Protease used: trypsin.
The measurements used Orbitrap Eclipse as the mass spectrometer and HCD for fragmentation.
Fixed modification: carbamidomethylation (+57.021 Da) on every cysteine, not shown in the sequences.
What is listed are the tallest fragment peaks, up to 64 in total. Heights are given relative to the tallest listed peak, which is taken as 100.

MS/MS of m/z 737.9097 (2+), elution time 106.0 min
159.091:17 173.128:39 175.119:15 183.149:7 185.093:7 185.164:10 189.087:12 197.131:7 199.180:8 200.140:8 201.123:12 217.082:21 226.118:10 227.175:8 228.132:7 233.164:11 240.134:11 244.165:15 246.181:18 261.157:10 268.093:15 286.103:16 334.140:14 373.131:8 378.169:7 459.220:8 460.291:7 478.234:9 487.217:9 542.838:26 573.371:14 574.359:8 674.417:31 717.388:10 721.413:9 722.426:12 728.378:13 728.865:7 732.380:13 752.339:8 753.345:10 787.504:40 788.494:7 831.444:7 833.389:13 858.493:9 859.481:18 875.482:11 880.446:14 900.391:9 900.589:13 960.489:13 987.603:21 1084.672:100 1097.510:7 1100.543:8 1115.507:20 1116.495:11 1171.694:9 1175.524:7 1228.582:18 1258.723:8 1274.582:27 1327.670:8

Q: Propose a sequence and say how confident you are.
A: DTSSPSILTLTAIR
ID confidence: 99%
Other candidates: none in contention

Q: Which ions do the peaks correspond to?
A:
1084.672,y(10)
787.504,y(7)
674.417,y(6)
542.838,y(10)^2
217.082,b(2)
286.103,b(3)-H2O
175.119,y(1)
573.371,y(5)
900.589,y(8)
189.087,a(2)
1171.694,y(11)
373.131,b(4)-H2O
1258.723,y(12)
460.291,y(4)

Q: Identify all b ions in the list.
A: b2.

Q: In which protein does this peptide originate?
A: Nodal modulator 1 (LOC100752363, A0A3L7HFY2), residues 647 to 660.

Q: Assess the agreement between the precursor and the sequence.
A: The calculated m/z is 737.9092, so the error is +0.7 ppm.